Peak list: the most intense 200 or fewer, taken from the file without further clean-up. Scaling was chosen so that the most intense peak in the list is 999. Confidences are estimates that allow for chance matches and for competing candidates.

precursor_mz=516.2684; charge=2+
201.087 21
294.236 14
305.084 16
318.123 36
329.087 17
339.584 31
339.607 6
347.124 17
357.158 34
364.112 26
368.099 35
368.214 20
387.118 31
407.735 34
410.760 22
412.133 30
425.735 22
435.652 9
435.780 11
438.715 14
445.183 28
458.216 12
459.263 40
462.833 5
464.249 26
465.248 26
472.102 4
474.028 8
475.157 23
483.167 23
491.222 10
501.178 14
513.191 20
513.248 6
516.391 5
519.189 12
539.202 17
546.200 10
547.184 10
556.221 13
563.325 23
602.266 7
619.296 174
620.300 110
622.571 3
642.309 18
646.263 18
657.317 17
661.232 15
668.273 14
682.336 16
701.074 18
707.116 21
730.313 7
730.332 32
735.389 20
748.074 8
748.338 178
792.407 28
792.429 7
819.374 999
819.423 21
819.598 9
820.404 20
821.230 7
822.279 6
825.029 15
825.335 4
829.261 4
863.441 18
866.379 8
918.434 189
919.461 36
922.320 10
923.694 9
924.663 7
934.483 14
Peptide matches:
#1 IVAEC(cam)NAVR [99%]
Monoisotopic mass: 1030.5230 Da; Matched intensity: 63%; Precursor neutral mass: 1030.522 Da
Annotation: 201.087 int AE, 445.183 int C(cam)NAV, 459.263 y4, 475.157 int AEC(cam)N, 602.266 y5-NH3, 619.296 y5, 620.300 y5 isotope, 730.332 y6-H2O, 748.338 y6, 819.374 y7, 918.434 y8

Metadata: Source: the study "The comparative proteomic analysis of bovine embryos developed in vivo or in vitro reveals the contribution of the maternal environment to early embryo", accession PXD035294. Source species: Bos taurus. The study compares the proteome of bovine embryos developed in vivo (recovered from superovulated, inseminated donors) with embryos produced in vitro, to assess the maternal contribution to early development. Pools of 4 grade-1 embryos at five stages (4-6 cell, 8-12 cell, morula, compact morula, blastocyst) were analysed by label-free quantitative nanoLC-MS/MS, with 3-4 pools per origin and stage. The proteins underwent trypsin digestion. MS/MS acquired on timsTOF.